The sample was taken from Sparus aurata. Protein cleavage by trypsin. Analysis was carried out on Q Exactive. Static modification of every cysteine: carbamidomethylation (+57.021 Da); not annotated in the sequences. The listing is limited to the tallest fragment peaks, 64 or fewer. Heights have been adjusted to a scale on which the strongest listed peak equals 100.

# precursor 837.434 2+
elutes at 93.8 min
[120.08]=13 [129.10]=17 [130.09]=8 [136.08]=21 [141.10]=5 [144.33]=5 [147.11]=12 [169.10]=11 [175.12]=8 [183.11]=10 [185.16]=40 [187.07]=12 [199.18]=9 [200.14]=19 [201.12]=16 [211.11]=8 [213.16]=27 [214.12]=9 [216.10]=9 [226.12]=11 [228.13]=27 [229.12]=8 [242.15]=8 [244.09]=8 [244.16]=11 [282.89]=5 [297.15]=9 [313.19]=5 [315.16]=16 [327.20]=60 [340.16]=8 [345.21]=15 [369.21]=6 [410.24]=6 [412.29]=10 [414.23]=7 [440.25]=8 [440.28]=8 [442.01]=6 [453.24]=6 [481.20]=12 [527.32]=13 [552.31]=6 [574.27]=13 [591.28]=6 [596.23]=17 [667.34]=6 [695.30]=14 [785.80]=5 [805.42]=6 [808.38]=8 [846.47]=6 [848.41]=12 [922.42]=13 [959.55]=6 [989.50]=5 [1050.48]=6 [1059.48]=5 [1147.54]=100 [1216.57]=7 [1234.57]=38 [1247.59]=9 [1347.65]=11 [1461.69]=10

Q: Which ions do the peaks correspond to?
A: 1147.54 -> y10; 327.20 -> b3; 185.16 -> a2; 1234.57 -> y11; 228.13 -> internal NL; 213.16 -> b2; 200.14 -> internal NL-CO; 129.10 -> y1-H2O; 596.23 -> y5; 201.12 -> internal LS; 315.16 -> internal NLS; 695.30 -> y6; 922.42 -> y8; 574.27 -> y10^2; 527.32 -> b5; 147.11 -> y1; 481.20 -> y4; 1347.65 -> y12; 226.12 -> internal PQ; 412.29 -> a4; 1461.69 -> y13; 183.11 -> internal LS-H2O; 297.15 -> internal NLS-H2O; 214.12 -> internal VN; 808.38 -> y7; 440.28 -> b4; 340.16 -> internal PQN; 130.09 -> y1-NH3; 414.23 -> internal VNLS; 453.24 -> internal PQNL; 1050.48 -> y9; 552.31 -> internal PQNLV; 667.34 -> internal PQNLVD

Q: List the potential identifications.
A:
  LVNLSPQNLVDCSSK | 99%

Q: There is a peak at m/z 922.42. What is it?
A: m/z 922.42 is labelled y8, which refers to the last 8 residues (NLVDCSSK), charge 1+.

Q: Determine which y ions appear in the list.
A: y1, y4, y5, y6, y7, y8, y9, y10, y11, y12 and y13.

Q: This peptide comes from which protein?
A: Cathepsin S, ortholog2, tandem duplicate 1 (LOC115568066, A0A671VID0), residues 181 to 195.